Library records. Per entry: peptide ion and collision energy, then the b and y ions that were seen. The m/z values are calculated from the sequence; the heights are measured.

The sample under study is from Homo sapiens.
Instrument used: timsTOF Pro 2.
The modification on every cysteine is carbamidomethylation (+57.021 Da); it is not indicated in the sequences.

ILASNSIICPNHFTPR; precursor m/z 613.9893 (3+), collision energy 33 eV
227.18/214 "b2"; 272.17/384 "y2"; 298.21/471 "b3"; 373.22/433 "y3"; 434.72/456 "y7++"
514.74/433 "y8++"; 520.29/371 "y4"; 571.28/258 "y9++"; 657.35/353 "y5"; 671.34/353 "y11++"
728.36/93 "y12++"; 771.39/260 "y6"; 771.88/311 "y13++"; 784.90/368 "b14++"; 807.40/417 "y14++"
863.94/381 "y15++"; 868.44/999 "y7"; 1028.47/350 "y8"; 1141.56/173 "y9"; 1455.72/206 "y12"

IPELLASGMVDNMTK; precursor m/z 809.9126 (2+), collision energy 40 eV
248.16/453 "y2"; 340.19/566 "b3"; 453.27/947 "b4"; 566.35/999 "b5"; 608.27/206 "y5"
637.39/254 "b6"; 707.34/525 "y6"; 724.42/326 "b7"; 781.45/453 "b8"; 838.38/292 "y7"
895.40/395 "y8"; 982.43/498 "y9"; 1053.47/735 "y10"; 1166.55/312 "y11"; 1279.64/402 "y12"

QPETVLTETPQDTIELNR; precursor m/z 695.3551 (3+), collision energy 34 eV
355.16/727 "b3"; 402.25/365 "y3"; 531.29/999 "y4"; 543.28/578 "y9++"; 555.28/563 "b5"
593.81/559 "y10++"; 644.37/403 "y5"; 668.36/425 "b6"; 745.42/399 "y6"; 769.41/369 "b7"
860.45/406 "y7"; 898.45/395 "b8"; 988.51/466 "y8"; 999.50/354 "b9"; 1085.56/253 "y9"
1186.61/41 "y10"

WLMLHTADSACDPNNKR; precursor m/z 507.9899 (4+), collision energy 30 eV
300.17/92 "b2"; 303.21/180 "y2"; 314.68/59 "y5++"; 341.18/315 "b5++"; 417.26/158 "y3"
531.30/319 "y4"; 588.76/273 "y10++"; 628.35/999 "y5"; 674.80/253 "y12++"; 743.33/106 "y13++"
743.38/412 "y6"; 782.40/189 "b6"; 799.87/330 "y14++"; 903.41/165 "y7"; 974.45/275 "y8"
1061.48/174 "y9"

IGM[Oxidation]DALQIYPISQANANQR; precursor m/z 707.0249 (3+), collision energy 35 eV
417.22/882 "y3"; 433.18/632 "b4"; 488.26/907 "y4"; 504.21/826 "b5"; 549.79/902 "y10++"
602.30/800 "y5"; 617.30/576 "b6"; 631.32/642 "y11++"; 673.34/229 "y6"; 745.35/749 "b7"
801.40/632 "y7"; 858.44/999 "b8"; 888.43/500 "y8"; 1001.51/301 "y9"; 1003.49/362 "y18++"
1021.50/622 "b9"; 1098.57/382 "y10"; 1261.63/449 "y11"

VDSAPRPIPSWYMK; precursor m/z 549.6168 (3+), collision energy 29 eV
215.10/435 "b2"; 278.15/216 "y2"; 302.13/597 "b3"; 441.22/516 "y3"; 589.31/575 "y9++"
626.33/315 "b6"; 627.30/714 "y4"; 637.84/999 "y10++"; 673.36/593 "y11++"; 714.33/432 "y5"
716.87/794 "y12++"; 774.39/662 "y13++"; 811.38/399 "y6"; 836.46/432 "b8"; 1021.52/373 "y8"

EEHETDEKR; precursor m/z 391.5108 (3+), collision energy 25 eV
303.21/999 "y2"; 389.19/652 "y6++"; 499.71/868 "b8++"; 547.28/526 "y4"; 626.24/725 "b5"
648.33/558 "y5"; 741.27/825 "b6"; 777.37/294 "y6"

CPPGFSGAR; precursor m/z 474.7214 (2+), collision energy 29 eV
258.09/533 "b2"; 390.21/517 "y4"; 537.28/529 "y5"; 559.23/442 "b5"; 594.30/190 "y6"
646.27/387 "b6"; 691.35/999 "y7"; 703.29/162 "b7"; 788.40/422 "y8"